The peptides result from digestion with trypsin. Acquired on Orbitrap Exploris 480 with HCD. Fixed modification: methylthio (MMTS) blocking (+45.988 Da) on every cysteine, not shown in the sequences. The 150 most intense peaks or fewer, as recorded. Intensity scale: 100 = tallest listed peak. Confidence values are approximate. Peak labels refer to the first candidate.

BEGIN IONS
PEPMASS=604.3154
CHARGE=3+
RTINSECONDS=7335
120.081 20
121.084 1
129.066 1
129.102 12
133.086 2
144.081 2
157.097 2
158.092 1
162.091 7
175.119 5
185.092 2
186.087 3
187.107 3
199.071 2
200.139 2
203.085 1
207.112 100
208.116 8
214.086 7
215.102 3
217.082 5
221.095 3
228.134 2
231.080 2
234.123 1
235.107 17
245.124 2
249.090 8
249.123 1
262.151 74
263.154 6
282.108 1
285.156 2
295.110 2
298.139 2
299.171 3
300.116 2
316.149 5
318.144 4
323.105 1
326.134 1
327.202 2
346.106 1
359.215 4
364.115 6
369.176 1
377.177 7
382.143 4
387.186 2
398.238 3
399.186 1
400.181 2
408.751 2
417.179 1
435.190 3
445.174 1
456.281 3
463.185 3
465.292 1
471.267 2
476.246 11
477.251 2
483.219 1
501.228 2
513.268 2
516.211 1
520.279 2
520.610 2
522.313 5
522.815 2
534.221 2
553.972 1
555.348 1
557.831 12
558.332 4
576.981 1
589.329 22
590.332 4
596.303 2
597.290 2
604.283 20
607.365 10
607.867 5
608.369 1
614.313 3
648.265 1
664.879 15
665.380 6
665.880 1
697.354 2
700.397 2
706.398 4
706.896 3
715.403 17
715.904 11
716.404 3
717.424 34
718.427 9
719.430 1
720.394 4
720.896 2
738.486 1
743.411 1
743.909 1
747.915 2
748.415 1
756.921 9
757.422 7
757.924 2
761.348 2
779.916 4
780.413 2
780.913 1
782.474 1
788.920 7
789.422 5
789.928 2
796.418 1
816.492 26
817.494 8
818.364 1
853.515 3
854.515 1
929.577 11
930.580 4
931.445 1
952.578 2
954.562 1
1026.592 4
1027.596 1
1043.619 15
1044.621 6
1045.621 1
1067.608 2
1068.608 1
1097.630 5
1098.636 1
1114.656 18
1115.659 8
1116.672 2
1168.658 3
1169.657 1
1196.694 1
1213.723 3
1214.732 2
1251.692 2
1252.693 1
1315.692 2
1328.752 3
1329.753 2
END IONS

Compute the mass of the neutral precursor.
Neutral mass = 3 × (m/z − 1.00728) = 1809.924 Da.

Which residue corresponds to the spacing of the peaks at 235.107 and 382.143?
Here the gap is 147.036, a match for methionine (M) with oxidation with its residue mass of 147.035.

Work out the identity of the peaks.
120.081 -> immonium F, 121.084 -> immonium F M+1, 158.092 -> y1-NH3, 175.119 -> y1, 186.087 -> int AN, 187.107 -> int DV-CO, 199.071 -> int TD-H2O, 200.139 -> int NL-CO, 207.112 -> a2, 208.116 -> a2 M+1, 215.102 -> int DV, 217.082 -> int TD, 221.095 -> int M[+15.9949]T-CO, 228.134 -> int NL, 231.080 -> int M[+15.9949]T-H2O, 235.107 -> b2, 245.124 -> y2-NH3, 249.090 -> int M[+15.9949]T, 262.151 -> y2, 263.154 -> y2 M+1, 285.156 -> int VAN, 295.110 -> int FM[+15.9949], 298.139 -> int TDV-H2O, 299.171 -> int ANL, 316.149 -> int TDV, 318.144 -> b3-CH4SO, 327.202 -> int NLV, 346.106 -> int M[+15.9949]TD-H2O, 359.215 -> y6++, 364.115 -> int M[+15.9949]TD, 377.177 -> y3, 382.143 -> b3, 387.186 -> int TDVA, 398.238 -> int VANL, 400.181 -> int DVAN, 408.751 -> y7++, 456.281 -> int KLVD, 463.185 -> int M[+15.9949]TDV, 465.292 -> y8++, 476.246 -> y4, 477.251 -> y4 M+1, 522.313 -> y9++, 522.815 -> y9++ M+1, 534.221 -> b5-CH4SO, 557.831 -> y10++, 558.332 -> y10++ M+1, 589.329 -> y5, 590.332 -> y5 M+1, 607.365 -> y11++, 607.867 -> y11++ M+1, 608.369 -> y11++ M+2, 664.879 -> y12++, 665.380 -> y12++ M+1, 665.880 -> y12++ M+2, 700.397 -> y6-NH3, 706.398 -> y13-H2O++, 706.896 -> y13-H2O++ M+1, 715.403 -> y13++, 715.904 -> y13++ M+1, 716.404 -> y13++ M+2, 717.424 -> y6, 718.427 -> y6 M+1, 719.430 -> y6 M+2, 756.921 -> y14-CH4SO++, 757.422 -> y14-CH4SO++ M+1, 757.924 -> y14-CH4SO++ M+2, 779.916 -> y14-H2O++, 780.413 -> y14-H2O++ M+1, 780.913 -> y14-H2O++ M+2, 788.920 -> y14++, 789.422 -> y14++ M+1, 789.928 -> y14++ M+2, 816.492 -> y7, 817.494 -> y7 M+1, 818.364 -> b8-CH4SO, 929.577 -> y8, 930.580 -> y8 M+1, 931.445 -> b9-CH4SO, 1026.592 -> y9-NH3, 1027.596 -> y9-NH3 M+1, 1043.619 -> y9, 1044.621 -> y9 M+1, 1045.621 -> y9 M+2, 1097.630 -> y10-NH3, 1098.636 -> y10-NH3 M+1, 1114.656 -> y10, 1115.659 -> y10 M+1, 1116.672 -> y10 M+2, 1196.694 -> y11-NH3, 1213.723 -> y11, 1214.732 -> y11 M+1, 1328.752 -> y12, 1329.753 -> y12 M+1

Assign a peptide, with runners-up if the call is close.
SFM[+15.9949]TDVANLVKLVDSR
How sure: high
Also possible: none

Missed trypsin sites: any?
1, located after K11.

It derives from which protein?
Biotin carboxyl carrier protein of acetyl-CoA carboxylase (AXG93_3932s1090, A0A176VKB0), residues 101 to 116.

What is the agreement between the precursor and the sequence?
The expected m/z is 604.3171, making the error -2.8 ppm.